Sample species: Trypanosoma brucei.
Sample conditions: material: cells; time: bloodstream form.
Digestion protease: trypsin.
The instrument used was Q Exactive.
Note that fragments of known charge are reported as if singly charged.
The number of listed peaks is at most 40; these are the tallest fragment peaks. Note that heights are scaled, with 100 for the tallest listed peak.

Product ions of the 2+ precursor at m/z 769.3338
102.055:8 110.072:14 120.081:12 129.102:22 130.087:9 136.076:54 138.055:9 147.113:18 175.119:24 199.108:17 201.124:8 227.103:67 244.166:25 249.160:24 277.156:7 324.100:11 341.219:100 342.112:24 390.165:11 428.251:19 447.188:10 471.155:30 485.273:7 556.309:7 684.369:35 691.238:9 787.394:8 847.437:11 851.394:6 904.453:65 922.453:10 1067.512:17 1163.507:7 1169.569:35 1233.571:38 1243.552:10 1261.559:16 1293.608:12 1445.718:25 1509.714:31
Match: C[+39.9949]TPEYGYGAAGSPPK (confidence 0.75)
Observed mass: 1536.653 Da
Peak assignments:
ion	m/z
Imm-E	102.055
y1-H2O	129.102
y1-NH3	130.087
Imm-Y	136.076
y1	147.113
int(TP)	199.108
int(PE)	227.103
y2	244.166
b3-H2O	324.100
y3	341.219
b3	342.112
int(PEY)	390.165
y4	428.251
int(PEYG)	447.188
b4	471.155
y5	485.273
y6	556.309
y8	684.369
b6	691.238
y9	847.437
y10	904.453
y11	1067.512
y13	1293.608